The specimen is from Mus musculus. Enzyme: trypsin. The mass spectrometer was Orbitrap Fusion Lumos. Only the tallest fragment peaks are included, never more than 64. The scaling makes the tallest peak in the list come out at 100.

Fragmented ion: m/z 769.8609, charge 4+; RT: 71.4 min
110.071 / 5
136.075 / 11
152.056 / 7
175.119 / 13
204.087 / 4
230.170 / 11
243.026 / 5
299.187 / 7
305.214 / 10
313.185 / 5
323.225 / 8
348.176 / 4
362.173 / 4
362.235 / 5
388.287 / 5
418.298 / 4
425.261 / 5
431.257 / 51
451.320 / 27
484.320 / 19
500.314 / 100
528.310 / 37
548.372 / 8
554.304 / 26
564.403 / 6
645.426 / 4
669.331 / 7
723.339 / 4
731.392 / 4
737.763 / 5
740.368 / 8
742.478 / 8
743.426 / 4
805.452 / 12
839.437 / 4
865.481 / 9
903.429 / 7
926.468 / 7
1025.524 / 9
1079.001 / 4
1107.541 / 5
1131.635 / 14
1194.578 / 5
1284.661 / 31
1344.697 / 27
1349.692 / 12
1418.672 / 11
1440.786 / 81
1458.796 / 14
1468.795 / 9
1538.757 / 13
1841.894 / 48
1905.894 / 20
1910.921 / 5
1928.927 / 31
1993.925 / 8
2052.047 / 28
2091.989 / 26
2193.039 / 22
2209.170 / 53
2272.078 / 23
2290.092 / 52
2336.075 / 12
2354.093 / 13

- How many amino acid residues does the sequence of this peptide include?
  Its length is 24 residues.

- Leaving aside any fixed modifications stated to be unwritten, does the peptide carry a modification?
  Yes. Modification list: a TMTpro tag on the N-terminus, phosphorylation on S2 and oxidation on M11.

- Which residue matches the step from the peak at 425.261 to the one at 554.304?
  It works out to 129.043, which fits glutamate (E) (residue mass 129.043).

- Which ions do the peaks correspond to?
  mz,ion
175.12,y1
425.26,y3
554.30,y4
669.33,y5
740.37,y6
839.44,y7
926.47,y8
1418.67,y12
1905.89,y16
2354.09,y20
362.24,b1
723.34,b4
362.17,y6-NH3²⁺
1841.89,y16-CH4SO
1928.93,y17-CH4SO
2091.99,y18-CH4SO
2193.04,y19-CH4SO
2290.09,y20-CH4SO
2336.08,y20-H2O
431.26,b2-H3PO4
528.31,b3-H3PO4
903.43,b6-H2O
110.07,H immonium
136.08,Y immonium
305.21,intact tag

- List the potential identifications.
  (+304.21)-GS(+79.97)PPPTYSPSM(+15.99)RPTYMSVADEHLR
Conf.: 0.90
Other candidates: (+304.21)-GS(+79.97)PPPTYSPSMRPTYM(+15.99)SVADEHLR (0.05)
The doubt is over which residue is modified.

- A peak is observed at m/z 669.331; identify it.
  The ion y5 gives the peak at m/z 669.331; it corresponds to the last 5 residues (DEHLR), charge 1+.

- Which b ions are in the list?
  b1 and b4.

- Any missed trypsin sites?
  None.

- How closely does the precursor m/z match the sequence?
  theoretical_mz=769.8612; error=-0.4 ppm.